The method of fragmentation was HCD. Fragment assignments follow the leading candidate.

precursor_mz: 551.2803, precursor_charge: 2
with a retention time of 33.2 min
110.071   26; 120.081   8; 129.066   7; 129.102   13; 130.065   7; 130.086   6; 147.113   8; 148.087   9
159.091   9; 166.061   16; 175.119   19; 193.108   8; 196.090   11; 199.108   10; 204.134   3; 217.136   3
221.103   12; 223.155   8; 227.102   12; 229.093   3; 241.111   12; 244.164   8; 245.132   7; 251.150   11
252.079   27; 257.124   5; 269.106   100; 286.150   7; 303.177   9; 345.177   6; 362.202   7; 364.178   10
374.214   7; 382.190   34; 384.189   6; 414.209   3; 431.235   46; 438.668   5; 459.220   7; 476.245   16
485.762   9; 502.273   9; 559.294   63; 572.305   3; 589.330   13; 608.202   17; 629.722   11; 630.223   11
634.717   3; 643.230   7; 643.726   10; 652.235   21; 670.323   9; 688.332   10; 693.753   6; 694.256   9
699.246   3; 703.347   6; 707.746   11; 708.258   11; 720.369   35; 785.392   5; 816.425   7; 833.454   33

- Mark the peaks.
  147.11 y1 +K, 362.20 y3 +NT, 476.25 y4 +N, 589.33 y5 +I, 720.37 y6 +M, 833.45 y7 +L, 485.76 y8(2+) +H, 269.11 b2 +MH, 382.19 b3 +L, 129.10 y1-18, 130.09 y1-17, 345.18 y3-17, 459.22 y4-17, 572.31 y5-17, 703.35 y6-17, 816.43 y7-17, 364.18 b3-18, 241.11 a2, 217.14 internal LM-28, 223.16 internal HL-28, 229.09 internal NN, 245.13 internal LM, 251.15 internal HL, 110.07 H immonium

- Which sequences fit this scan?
  MHLMINNTK
Assignment confidence: 99%

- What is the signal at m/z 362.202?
  The signal at m/z 362.202 is annotated y3: the last 3 residues (NTK), charge 1+.

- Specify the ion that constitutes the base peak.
  At m/z 269.106 the ion is b2, which denotes the first 2 residues (MH), charge 1+.